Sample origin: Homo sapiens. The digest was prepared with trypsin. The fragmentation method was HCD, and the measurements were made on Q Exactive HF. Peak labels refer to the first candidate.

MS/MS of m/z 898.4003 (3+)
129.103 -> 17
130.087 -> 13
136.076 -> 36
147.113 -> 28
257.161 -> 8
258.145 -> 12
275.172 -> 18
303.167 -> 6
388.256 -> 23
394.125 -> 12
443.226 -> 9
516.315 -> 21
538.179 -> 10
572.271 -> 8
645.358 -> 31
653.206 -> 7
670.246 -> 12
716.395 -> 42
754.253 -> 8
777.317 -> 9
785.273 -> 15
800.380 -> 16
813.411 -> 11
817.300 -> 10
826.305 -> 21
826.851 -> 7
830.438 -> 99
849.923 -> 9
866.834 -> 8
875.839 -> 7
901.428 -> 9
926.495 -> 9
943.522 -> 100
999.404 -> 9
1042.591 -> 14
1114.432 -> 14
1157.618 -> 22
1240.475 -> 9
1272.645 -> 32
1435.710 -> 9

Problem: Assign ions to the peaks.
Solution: 147.113 (y1 +K), 275.172 (y2 +Q), 388.256 (y3 +L), 516.315 (y4 +Q), 645.358 (y5 +E), 716.395 (y6 +A), 830.438 (y7 +N), 943.522 (y8 +L), 1042.591 (y9 +V), 1157.618 (y10 +D), 1272.645 (y11 +D), 1435.710 (y12 +Y), 303.167 (b3 +SSK), 670.246 (b6 +S(ph)AE), 785.273 (b7 +D), 999.404 (b9 +LT), 1114.432 (b10 +D), 826.305 (b15 2+), 875.839 (b16 2+ +V), 129.103 (y1-H2O), 130.087 (y1-NH3), 257.161 (y2-H2O), 258.145 (y2-NH3), 813.411 (y7-NH3), 926.495 (y8-NH3), 443.226 (b5-H3PO4), 572.271 (b6-H3PO4), 800.380 (b8-H3PO4), 901.428 (b9-H3PO4), 1240.475 (b12-H2O), 777.317 (b15-H3PO4 2+), 817.300 (b15-H2O 2+), 826.851 (b16-H3PO4 2+), 866.834 (b16-H2O 2+), 394.125 (int. YDD), 136.076 (Imm-Y)

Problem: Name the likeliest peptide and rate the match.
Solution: SSKS(ph)AEDLTDGSYDDVLNAEQLQK (prob. 0.85); SS(ph)KSAEDLTDGSYDDVLNAEQLQK (prob. 0.15)

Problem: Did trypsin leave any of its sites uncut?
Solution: 1, after K3.